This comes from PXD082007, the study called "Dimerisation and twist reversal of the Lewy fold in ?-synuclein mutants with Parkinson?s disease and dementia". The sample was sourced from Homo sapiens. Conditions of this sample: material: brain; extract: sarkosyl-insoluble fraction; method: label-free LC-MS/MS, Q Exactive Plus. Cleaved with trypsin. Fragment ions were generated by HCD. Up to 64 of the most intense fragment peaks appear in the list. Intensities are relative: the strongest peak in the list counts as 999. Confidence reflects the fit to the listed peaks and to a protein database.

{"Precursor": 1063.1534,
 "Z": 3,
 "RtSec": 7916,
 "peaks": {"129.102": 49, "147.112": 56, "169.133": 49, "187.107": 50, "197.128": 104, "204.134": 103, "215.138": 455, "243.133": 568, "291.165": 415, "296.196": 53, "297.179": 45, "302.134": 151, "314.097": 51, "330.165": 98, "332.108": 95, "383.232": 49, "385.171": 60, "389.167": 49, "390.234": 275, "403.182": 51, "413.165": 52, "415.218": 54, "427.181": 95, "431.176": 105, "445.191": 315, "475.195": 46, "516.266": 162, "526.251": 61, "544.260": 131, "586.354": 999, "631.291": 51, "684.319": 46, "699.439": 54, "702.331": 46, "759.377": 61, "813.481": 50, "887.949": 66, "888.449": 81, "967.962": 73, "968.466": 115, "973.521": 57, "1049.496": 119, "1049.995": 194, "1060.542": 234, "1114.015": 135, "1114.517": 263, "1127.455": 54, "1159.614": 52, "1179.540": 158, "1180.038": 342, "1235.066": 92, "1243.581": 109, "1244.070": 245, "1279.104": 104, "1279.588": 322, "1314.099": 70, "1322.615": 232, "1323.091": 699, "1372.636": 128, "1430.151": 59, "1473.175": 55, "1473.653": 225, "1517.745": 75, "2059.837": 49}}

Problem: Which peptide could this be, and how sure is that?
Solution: LESDVSAQMEYC[+57.0215]RTPC[+57.0215]TVSC[+57.0215]NIPVVSGK
Match confidence: 99%
Close rivals: none

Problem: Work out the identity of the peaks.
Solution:
129.102 y1-H2O
147.112 y1
169.133 int. PV-CO
187.107 y2-NH3
197.128 int. PV
204.134 y2
215.138 a2
243.133 b2
291.165 y3
296.196 int. PVV
302.134 int. SDV
314.097 int. ESD-H2O
330.165 b3
332.108 int. ESD
389.167 int. SDVS
390.234 y4
427.181 b4-H2O
431.176 int. ESDV
445.191 b4
475.195 int. SC[+57.0215]NI
516.266 a5
526.251 b5-H2O
544.260 b5
586.354 y6
631.291 b6
684.319 b7-H2O
699.439 y7
702.331 b7
759.377 y14++
813.481 y8
887.949 y16++
888.449 y16++ M+1
967.962 y17++
968.466 y17++ M+1
973.521 y9
1049.496 y18++
1049.995 y18++ M+1
1060.542 y10
1114.015 y19++
1114.517 y19++ M+1
1159.614 y11
1179.540 y20++
1180.038 y20++ M+1
1314.099 y23-NH3++
1473.175 y26++
1517.745 y14

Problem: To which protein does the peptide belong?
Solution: Fibrinogen beta chain (FGB, P02675), residues 212 to 239.

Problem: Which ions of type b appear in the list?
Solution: b2, b3, b4, b5, b6 and b7.

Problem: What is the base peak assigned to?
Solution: m/z: 586.354 | Ion: y6 | Description: the last 6 residues (PVVSGK), charge 1+

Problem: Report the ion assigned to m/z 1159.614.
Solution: m/z 1159.614, ion y11, the last 11 residues (VSCNIPVVSGK), charge 1+.